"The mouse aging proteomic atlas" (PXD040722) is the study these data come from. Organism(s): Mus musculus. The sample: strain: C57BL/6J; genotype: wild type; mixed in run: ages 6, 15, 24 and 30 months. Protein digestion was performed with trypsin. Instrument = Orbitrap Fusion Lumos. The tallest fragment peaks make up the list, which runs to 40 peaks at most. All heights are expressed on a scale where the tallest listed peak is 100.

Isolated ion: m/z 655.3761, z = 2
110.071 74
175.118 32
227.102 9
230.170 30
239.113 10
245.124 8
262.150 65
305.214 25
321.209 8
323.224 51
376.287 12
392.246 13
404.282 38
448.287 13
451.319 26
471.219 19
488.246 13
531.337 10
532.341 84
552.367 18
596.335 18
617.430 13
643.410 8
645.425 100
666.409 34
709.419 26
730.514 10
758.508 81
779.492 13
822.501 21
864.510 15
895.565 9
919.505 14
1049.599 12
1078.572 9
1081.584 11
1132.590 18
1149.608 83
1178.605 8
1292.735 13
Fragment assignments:
175.118,y(1) +R
262.150,y(2) +S
488.246,y(4) +PE
392.246,b(1) +(tmtpro)-S
596.335,b(3) +GF
709.419,b(4) +L
822.501,b(5) +L
245.124,y(2)-17
471.219,y(4)-17
305.214,intact tag
Sequences that fit:
1) (tmtpro)-SGFLLPESR - 0.99
Chemical formula: C53[13C]7H97N13[15N]2O17; Precursor mass error: +1.1 ppm; Intensity explained: 22%; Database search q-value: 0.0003; Taxon: Mus musculus; Measured neutral mass: 1308.738 Da; Order not fixed by the main ion series: G2-F3, P6-E7